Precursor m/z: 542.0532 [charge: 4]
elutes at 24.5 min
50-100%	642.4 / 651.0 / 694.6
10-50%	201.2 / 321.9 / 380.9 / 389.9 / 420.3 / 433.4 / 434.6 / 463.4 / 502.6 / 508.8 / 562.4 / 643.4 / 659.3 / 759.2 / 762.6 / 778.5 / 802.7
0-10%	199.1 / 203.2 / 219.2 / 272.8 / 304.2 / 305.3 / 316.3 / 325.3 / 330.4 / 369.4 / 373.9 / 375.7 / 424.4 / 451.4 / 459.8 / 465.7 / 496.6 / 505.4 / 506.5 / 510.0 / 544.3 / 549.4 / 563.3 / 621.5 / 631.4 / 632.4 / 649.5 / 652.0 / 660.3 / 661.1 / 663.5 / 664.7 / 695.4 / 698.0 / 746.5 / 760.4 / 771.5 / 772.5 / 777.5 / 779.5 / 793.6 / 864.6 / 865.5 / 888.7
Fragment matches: 321.9 y5^2, 389.9 b4^2, 433.4 b5^2, 463.4 y9^3, 508.8 b8^3, 544.3 b2-H2O, 562.4 b2, 563.3 b2 M+1, 631.4 b3-H2O, 642.4 y5, 643.4 y5 M+1, 649.5 b3, 651.0 y8^2, 694.6 y9^2, 698.0 b7^2, 759.2 y10^2, 762.6 b8^2, 771.5 y6, 772.5 y6 M+1, 778.5 b4, 779.5 b4 M+1, 865.5 b5
Peptide call: [+42.0106]-SK[+304.2054]SESPK[+304.2054]EPEQLR [0.99]
Modifications: acetylation on the N-terminus, an iTRAQ 8-plex tag on K2 and an iTRAQ 8-plex tag on K7 | Molecular formula: C79[13C]14H157N25[15N]2O31 | Monoisotopic mass: 2164.1949 Da | Precursor error: -5.2 ppm | Matched intensity: 60% | Cleavages seen: 6 of 12 | Measured neutral mass: 2164.184 Da | Order not shown by the fragments: S1-K2, P6-K7, P9-R13

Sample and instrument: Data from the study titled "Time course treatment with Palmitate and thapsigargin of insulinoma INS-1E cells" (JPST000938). Taxonomy: Rattus rattus. Sample details: material: INS-1E insulinoma cells; strain: INS-1E. Digest: trypsin. Acquisition: CID on LTQ Orbitrap Velos. Expect fragment mass errors of up to 0.5 m/z.